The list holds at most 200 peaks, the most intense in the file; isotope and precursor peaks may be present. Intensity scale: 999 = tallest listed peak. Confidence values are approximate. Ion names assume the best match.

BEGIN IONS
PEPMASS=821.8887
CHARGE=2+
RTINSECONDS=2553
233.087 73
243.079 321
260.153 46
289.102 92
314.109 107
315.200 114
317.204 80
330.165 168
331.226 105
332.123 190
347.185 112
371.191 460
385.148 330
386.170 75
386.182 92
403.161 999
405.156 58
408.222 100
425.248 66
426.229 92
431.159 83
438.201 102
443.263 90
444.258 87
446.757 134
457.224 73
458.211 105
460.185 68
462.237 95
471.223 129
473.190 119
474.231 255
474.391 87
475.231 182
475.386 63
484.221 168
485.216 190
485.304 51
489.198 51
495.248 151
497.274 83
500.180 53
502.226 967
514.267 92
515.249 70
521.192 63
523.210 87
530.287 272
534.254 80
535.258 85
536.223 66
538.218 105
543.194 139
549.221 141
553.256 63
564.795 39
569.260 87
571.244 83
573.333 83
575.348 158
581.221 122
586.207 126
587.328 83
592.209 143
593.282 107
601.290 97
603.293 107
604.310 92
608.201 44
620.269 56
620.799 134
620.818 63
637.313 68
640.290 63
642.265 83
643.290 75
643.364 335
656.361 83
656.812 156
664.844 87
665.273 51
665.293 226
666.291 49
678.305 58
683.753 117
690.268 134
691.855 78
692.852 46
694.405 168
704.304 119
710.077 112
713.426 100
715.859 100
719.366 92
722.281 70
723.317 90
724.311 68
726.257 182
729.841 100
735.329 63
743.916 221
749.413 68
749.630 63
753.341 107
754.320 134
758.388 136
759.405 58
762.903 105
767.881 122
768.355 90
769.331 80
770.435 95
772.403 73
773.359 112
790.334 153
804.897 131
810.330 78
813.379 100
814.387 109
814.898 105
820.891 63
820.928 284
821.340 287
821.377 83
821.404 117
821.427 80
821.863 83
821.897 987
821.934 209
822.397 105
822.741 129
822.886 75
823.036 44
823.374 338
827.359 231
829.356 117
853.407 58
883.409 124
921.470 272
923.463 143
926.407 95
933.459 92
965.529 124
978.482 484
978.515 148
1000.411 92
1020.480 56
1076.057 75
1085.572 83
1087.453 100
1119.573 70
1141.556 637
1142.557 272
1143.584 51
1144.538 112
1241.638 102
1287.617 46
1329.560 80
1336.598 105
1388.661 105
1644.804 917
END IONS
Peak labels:
315.200 → y3 +PAK
443.263 → y4 +Q
530.287 → y5 +S
643.364 → y6 +I
758.388 → y7 +D
921.470 → y8 +Y
978.482 → y9 +G
1141.556 → y10 +Y
502.226 → b5
665.293 → b6 +Y
1000.411 → b9 +GYD
425.248 → y4-H2O
426.229 → y4-NH3
371.191 → y7-NH3++
484.221 → b5-H2O
704.304 → b7-H2O
813.379 → precursor-NH3++
403.161 → int. MAEA
666.291 → b6 iso1
1142.557 → y10 iso1
Assignment: VMAEAYGYDISQPAK [firm, 99%]
Modified residues: none
Share of listed intensity explained: 26%
Bonds covered: 8 of 14

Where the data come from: Enzymatic digestion was performed using trypsin.